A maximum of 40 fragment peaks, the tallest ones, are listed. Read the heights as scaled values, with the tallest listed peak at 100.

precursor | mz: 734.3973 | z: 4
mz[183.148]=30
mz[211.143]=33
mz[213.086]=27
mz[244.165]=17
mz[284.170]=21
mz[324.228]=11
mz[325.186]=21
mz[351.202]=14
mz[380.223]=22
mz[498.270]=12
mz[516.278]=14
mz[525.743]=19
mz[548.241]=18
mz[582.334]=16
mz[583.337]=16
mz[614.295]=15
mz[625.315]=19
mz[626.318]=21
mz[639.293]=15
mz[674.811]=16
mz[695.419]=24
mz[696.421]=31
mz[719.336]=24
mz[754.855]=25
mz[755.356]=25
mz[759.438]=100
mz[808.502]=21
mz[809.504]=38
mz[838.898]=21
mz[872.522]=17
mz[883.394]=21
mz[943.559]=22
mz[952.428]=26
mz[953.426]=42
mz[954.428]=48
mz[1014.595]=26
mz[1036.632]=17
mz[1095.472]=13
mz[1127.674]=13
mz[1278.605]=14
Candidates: {"TDLHFPD(+57.02)PDVTAAAVSILAALPAFSLPK": 0.25, "TDLH(+57.02)FPDPDVTAAAVSILAALPAFSLPK": 0.10}
Too few site-determining ions to place the modification firmly.
Measured neutral mass: 2933.560 Da
Ion assignments for the first candidate:
mz[183.148]=30 internal LP-CO
mz[211.143]=33 internal LP
mz[213.086]=27 internal PD
mz[244.165]=17 y2
mz[284.170]=21 ?
mz[324.228]=11 ?
mz[325.186]=21 ?
mz[351.202]=14 ?
mz[380.223]=22 y7²⁺
mz[498.270]=12 ?
mz[516.278]=14 internal PAFSL
mz[525.743]=19 ?
mz[548.241]=18 b9²⁺
mz[582.334]=16 ?
mz[583.337]=16 ?
mz[614.295]=15 b5
mz[625.315]=19 ?
mz[626.318]=21 ?
mz[639.293]=15 b11-H2O²⁺
mz[674.811]=16 b12-H2O²⁺
mz[695.419]=24 ?
mz[696.421]=31 ?
mz[719.336]=24 b13²⁺
mz[754.855]=25 b14²⁺
mz[755.356]=25 b14²⁺ M+1
mz[759.438]=100 y7
mz[808.502]=21 ?
mz[809.504]=38 ?
mz[838.898]=21 b16-H2O²⁺
mz[872.522]=17 y8
mz[883.394]=21 b7
mz[943.559]=22 y9
mz[952.428]=26 ?
mz[953.426]=42 ?
mz[954.428]=48 ?
mz[1014.595]=26 y10
mz[1036.632]=17 ?
mz[1095.472]=13 b9
mz[1127.674]=13 y11
mz[1278.605]=14 ?

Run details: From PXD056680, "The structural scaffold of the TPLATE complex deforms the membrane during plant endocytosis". Sampled organism(s): Arabidopsis thaliana. The study determines the structure and flexibility of the plant TPLATE endocytic complex by integrative structural approaches including crosslinking mass spectrometry. Purified TPLATE complex crosslinked with DSSO in solution, reduced, alkylated, Trypsin/LysC digested; nanoLC on 50 cm μPAC C18 column, Orbitrap Fusion Lumos data-dependent acquisition with stepped HCD. Proteolytic enzyme: trypsin.